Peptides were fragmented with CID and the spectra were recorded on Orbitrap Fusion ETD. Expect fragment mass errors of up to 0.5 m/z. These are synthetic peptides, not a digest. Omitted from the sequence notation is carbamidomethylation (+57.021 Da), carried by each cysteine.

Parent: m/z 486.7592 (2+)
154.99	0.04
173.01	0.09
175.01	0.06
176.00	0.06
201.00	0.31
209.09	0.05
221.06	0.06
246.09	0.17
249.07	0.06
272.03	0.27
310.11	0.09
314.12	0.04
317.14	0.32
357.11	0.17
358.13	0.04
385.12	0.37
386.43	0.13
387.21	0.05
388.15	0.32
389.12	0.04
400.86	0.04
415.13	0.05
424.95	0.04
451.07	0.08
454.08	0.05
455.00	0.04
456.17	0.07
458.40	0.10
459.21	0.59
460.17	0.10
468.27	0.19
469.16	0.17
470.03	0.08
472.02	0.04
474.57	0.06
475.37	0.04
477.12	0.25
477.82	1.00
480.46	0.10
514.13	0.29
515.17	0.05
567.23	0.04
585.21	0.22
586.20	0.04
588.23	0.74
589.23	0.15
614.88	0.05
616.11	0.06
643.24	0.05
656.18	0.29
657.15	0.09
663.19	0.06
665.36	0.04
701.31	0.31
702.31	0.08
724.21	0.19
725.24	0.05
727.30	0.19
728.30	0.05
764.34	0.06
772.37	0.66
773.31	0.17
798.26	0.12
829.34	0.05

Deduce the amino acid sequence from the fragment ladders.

The precursor's neutral mass is 971.504 Da, given m/z 486.7592 and charge 2+.

y-ion ladder, read starting at the C-terminus, from H2O plus a proton (19.018):
y1 175.01: +155.99 = R
y2 246.09: +71.08 = A
y3 317.14: +71.05 = A
y4 388.15: +71.01 = A
y5 459.21: +71.06 = A
y6 588.23: +129.02 = E
y7 701.31: +113.08 = L/I
y8 772.37: +71.06 = A
Spacing between the final y ion and MH+: 200.14 = a gap (could be A + E, or L/I + S, or T + V, in either order)

The b ions, taken from the N-terminus, build up from a proton (1.007):
b2 201.00: +199.99 = a gap (could be A + E, or L/I + S, or T + V, in either order)
b3 272.03: +71.03 = A
b4 385.12: +113.09 = L/I
b5 514.13: +129.01 = E
b6 585.21: +71.08 = A
b7 656.18: +70.97 = A
b8 727.30: +71.12 = A
b9 798.26: +70.96 = A
From the last b ion up to MH+ less water: 156.24 = R

Reading, N- to C-terminus: <199.99>ALEAAAAR (unresolved stretches are given as masses). Mass does not tell L from I, so L stands for either.

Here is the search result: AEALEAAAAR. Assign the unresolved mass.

199.99 Da is AE, whose residues add up to 200.080.
Total: 971.504 Da calculated, 971.504 Da from the precursor.

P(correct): 0.99
Assignments: 173.01: a2; 175.01: y1; 201.00: b2; 246.09: y2; 272.03: b3; 317.14: y3; 357.11: a4; 385.12: b4; 388.15: y4; 389.12: y4+i; 451.07: y9(2+); 459.21: y5; 460.17: y5+i; 477.82: parent-18(2+); 514.13: b5; 515.17: b5+i; 567.23: b6-18; 585.21: b6; 586.20: b6+i; 588.23: y6; 589.23: y6+i; 656.18: b7; 657.15: b7+i; 701.31: y7; 702.31: y7+i; 727.30: b8; 728.30: b8+i; 772.37: y8; 773.31: y8+i; 798.26: b9